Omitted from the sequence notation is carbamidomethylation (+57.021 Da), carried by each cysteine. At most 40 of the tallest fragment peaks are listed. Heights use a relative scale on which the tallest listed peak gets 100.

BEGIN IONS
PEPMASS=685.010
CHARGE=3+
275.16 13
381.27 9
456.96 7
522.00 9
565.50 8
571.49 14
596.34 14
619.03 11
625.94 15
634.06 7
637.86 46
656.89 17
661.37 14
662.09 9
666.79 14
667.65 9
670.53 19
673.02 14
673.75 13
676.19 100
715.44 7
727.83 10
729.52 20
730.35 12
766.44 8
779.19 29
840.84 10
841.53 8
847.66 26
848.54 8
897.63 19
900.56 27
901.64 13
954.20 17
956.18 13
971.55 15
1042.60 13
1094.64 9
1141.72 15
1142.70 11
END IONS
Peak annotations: 456.96 y8++, 729.52 y14++, 779.19 y15++, 847.66 y16++, 565.50 y16+++, 956.18 y18++, 637.86 y18+++, 596.34 b6+, 766.44 b8+, 571.49 b12++, 840.84 b17++, 897.63 b18++, 954.20 b19++
Putative peptide: AAGCHVVATCGGPDKAQLLK
Match probability: 90%
Modifications: only the fixed ones | Theoretical neutral mass: 2052.0245 Da | Intensity explained: 36% | Bond coverage: 9 of 19 | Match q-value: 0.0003 | From protein: Enoyl reductase (ER) domain-containing protein (CHLRE_16g677950v5, A0A2K3CV96)

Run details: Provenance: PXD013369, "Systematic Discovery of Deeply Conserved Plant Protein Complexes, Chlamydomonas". Organism of origin: Chlamydomonas reinhardtii. The sample: run type: fraction series; strain: UTEX 2337 (cell wall-less); material: whole cells; extract: nuclear extract (CelLytic PN kit); method: size exclusion fractionation (BioSep-SEC-s4000), Orbitrap Fusion; fraction: 34. The proteins had been digested by trypsin. Fragment masses are of low resolution, good to about 0.5 m/z.